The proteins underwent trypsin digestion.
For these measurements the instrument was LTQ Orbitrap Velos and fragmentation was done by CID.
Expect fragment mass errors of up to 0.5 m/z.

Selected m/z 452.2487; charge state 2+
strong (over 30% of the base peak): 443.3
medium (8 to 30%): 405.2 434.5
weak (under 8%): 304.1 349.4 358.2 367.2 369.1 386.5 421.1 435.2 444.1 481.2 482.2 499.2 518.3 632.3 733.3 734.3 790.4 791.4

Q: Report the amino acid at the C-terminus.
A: It is arginine (R).

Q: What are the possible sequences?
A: LGTNLTER
Confidence: 0.99

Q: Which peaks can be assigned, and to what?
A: 304.1 = y2, 367.2 = y6²⁺, 405.2 = y3, 443.3 = precursor-H2O²⁺, 481.2 = b5-H2O, 499.2 = b5, 518.3 = y4, 632.3 = y5, 733.3 = y6, 734.3 = y6+i, 790.4 = y7, 791.4 = y7+i

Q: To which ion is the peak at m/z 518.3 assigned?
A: What appears at m/z 518.3 is y4, namely the last 4 residues (LTER), charge 1+.

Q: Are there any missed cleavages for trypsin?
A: None present.

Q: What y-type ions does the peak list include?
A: y2, y3, y4, y5, y6 and y7.

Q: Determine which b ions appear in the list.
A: b5.